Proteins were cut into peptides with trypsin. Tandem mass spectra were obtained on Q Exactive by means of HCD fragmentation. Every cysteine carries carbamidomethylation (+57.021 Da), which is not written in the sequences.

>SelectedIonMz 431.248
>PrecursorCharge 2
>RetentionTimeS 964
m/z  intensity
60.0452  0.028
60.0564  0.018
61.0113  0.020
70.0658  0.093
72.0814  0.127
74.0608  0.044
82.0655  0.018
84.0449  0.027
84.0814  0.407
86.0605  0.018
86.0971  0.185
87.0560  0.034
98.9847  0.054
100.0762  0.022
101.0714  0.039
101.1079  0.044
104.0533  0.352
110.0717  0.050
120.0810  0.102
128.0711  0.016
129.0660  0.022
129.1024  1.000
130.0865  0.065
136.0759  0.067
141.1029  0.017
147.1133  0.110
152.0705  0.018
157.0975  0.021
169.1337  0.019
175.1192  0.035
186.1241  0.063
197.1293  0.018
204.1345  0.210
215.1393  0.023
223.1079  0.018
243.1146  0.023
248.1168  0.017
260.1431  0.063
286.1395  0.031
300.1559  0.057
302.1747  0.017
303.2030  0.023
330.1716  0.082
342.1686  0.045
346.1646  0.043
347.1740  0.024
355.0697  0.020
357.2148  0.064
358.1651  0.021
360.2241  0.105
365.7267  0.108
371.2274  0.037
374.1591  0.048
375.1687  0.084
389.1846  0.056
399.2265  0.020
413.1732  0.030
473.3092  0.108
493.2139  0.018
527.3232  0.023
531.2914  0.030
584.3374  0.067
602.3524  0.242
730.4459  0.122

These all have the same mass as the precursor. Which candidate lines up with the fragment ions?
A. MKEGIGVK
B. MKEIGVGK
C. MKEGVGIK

Choice B (MKEIGVGK). b and y ions matched in the spectrum: 8 for A, 10 for B and 7 for C.

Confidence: 0.99
Explained peaks:
- y1, 147.1133
- y2, 204.1345
- y3, 303.2030
- y4, 360.2241
- y5, 473.3092
- y6, 602.3524
- y7, 730.4459
- y7++, 365.7267
- b2, 260.1431
- b3, 389.1846
- y1-H2O, 129.1024
- y1-NH3, 130.0865
- y2-H2O, 186.1241
- y6-H2O, 584.3374
- y7-NH3++, 357.2148
- b2-NH3, 243.1146
- internal-GV, 157.0975
- internal-EIG, 300.1559
- internal-KEI, 371.2274
- internal-EIGV, 399.2265
- imm V, 72.0814
- imm E-H2O, 84.0449
- imm K-NH3, 84.0814
- imm L/I, 86.0971
- imm K, 101.1079
- imm M, 104.0533